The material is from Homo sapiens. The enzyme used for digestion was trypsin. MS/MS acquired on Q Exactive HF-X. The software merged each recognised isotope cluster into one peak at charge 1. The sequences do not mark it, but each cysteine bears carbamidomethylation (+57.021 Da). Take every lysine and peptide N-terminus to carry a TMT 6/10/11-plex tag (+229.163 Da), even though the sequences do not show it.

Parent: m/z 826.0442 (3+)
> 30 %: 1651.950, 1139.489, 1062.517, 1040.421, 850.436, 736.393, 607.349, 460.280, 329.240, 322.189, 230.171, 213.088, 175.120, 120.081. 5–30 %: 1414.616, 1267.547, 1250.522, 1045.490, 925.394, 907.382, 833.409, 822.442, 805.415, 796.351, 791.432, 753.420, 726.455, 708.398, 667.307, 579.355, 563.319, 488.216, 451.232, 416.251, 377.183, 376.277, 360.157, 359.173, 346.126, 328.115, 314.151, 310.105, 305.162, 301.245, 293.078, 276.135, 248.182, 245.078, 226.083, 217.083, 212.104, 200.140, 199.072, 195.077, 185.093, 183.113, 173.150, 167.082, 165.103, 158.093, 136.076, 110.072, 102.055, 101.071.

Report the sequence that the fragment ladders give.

The precursor sits at m/z 826.0442 with charge 3+, so the neutral mass is 2475.111 Da.

y ladder as read from the C-terminus, with water plus a proton (19.018) as the base:
y1 175.120: +156.102 = R
y2 322.189: +147.069 = F
y3 451.232: +129.043 = E
y5 667.307: +216.075 = possibly D + T, or E + S (order not shown)
y6 796.351: +129.044 = E
y7 925.394: +129.043 = E
y8 1040.421: +115.027 = D
y9 1139.489: +99.068 = V
y10 1267.547: +128.058 = Q
y11 1414.616: +147.069 = F
Last y -> MH+ (whole peptide): 1061.50 = residues left unassigned

b ions read from the N-terminal end; the starting point is a proton (1.007):
b1 329.240: +328.233 = V with the terminal +229.16
b2 460.280: +131.040 = M
b3 607.349: +147.069 = F
b4 736.393: +129.044 = E
b5 850.436: +114.043 = N
b7 1062.517: +212.081 = possibly D + P (order not shown)

Reading, N- to C-terminus: VMFEN[gap 212.081]FQVDEE[gap 216.075]EFR (unresolved stretches are given as masses).

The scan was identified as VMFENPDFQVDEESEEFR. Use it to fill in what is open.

PD weighs 212.080, for the gap of 212.081.
SE weighs 216.075, for the gap of 216.075.
Calculated mass 2475.110 Da; observed 2475.111 Da.

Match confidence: near certain
Interpreted peaks:
imm(Q)	101.071
imm(E)	102.055
imm(F)	120.081
y1-NH3	158.093
y1	175.120
internal PD-CO	185.093
internal ES-H2O	199.072
internal NP	212.104
internal PD	213.088
internal ES	217.083
intact tag	230.171
internal DE	245.078
internal FQ	276.135
a1	301.245
y2-NH3	305.162
y2	322.189
internal EES-H2O	328.115
b1	329.240
internal EES	346.126
internal PDF	360.157
y3	451.232
b2	460.280
internal FENP	488.216
a3	579.355
b3	607.349
y5	667.307
a4	708.398
b4	736.393
y6	796.351
a5	822.442
b5-NH3	833.409
b5	850.436
y7-H2O	907.382
y7	925.394
y8	1040.421
b7-NH3	1045.490
b7	1062.517
y9	1139.489
y10-NH3	1250.522
y10	1267.547
y11	1414.616